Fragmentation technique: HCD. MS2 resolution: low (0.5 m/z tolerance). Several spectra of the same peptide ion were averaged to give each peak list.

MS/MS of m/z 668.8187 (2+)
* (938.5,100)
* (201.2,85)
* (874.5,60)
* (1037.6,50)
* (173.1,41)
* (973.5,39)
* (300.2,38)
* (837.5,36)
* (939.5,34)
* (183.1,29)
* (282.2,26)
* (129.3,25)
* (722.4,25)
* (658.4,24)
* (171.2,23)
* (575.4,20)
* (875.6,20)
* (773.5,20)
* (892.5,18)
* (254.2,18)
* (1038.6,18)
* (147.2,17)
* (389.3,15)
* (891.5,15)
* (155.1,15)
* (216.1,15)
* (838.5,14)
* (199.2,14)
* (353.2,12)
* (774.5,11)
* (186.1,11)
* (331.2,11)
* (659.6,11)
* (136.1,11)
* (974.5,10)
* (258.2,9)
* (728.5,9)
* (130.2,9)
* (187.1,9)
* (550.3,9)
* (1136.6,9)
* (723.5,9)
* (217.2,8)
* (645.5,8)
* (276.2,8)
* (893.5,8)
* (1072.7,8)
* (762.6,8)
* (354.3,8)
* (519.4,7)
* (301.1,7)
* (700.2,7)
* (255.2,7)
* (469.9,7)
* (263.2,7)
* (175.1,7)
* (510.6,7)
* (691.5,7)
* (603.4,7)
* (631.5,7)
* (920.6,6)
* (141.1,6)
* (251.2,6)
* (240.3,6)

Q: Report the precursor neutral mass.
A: Applying (m/z − 1.00728) × 2 yields 1335.623 Da.

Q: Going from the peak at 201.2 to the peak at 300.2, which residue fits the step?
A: That is a gap of 99.0, so it matches valine (V) (residue mass 99.1).

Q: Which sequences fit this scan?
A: EAVVTDM[Oxidation]GELEK
Est. probability: 99%
Could also be: none in contention

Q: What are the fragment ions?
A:
* 129.3 = y1-H2O
* 147.2 = y1
* 173.1 = a2
* 183.1 = b2-H2O
* 201.2 = b2
* 258.2 = y2-H2O
* 276.2 = y2
* 282.2 = b3-H2O
* 300.2 = b3
* 389.3 = y3
* 469.9 = y8^2+
* 519.4 = y9^2+
* 575.4 = y5
* 722.4 = y6
* 723.5 = y6 isotope
* 762.6 = b7
* 837.5 = y7
* 838.5 = y7 isotope
* 938.5 = y8
* 939.5 = y8 isotope
* 1037.6 = y9
* 1038.6 = y9 isotope
* 1136.6 = y10

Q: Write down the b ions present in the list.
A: b2, b3 and b7.

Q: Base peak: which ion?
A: Ion: y8. m/z: 938.5. Corresponds to the last 8 residues (TDMGELEK), charge 1+.

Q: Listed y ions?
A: y1, y2, y3, y5, y6, y7, y8, y9 and y10.